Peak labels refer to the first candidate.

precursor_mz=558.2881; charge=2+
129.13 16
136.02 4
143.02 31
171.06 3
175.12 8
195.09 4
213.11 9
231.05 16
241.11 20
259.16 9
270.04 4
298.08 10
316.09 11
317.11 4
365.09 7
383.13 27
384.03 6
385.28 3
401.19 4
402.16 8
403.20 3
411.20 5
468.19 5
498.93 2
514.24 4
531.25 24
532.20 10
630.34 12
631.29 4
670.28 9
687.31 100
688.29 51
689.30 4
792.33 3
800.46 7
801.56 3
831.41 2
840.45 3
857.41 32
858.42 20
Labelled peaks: y1+ +R 175.12, y3+ +NL 402.16, y4+ +E 531.25, y5+ +V 630.34, y6+ +G 687.31, y7+ +I 800.46, y8+ +G 857.41, b2+ +EE 259.16, b3+ +G 316.09, y4-NH3+ 514.24, y6-NH3+ 670.28, y8-NH3+ 840.45, b2-H2O+ 241.11, b3-H2O+ 298.08, b4-H2O+ 411.20, b5-H2O+ 468.19, a2+ 231.05, a4+ 401.19, y3+ iso1 403.20, y4+ iso1 532.20, y5+ iso1 631.29, y6+ iso1 688.29, y7+ iso1 801.56, y8+ iso1 858.42
Peptide candidates:
1) EEGIGVENLR [0.50]
2) EEGLGVENLR [0.50]
These differ only by I and L, which have the same mass.
Observed mass: 1114.562 Da

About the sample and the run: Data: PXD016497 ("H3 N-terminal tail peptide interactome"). The sample was taken from Xenopus laevis. Sample conditions: material: egg extract; extract: biotinylated H3.3 N-terminal tail peptide pull-down, streptavidin beads. The proteins underwent trypsin digestion. Peptides were fragmented with HCD and the spectra were recorded on Orbitrap Fusion. Fragment m/z values are accurate only to about 0.5.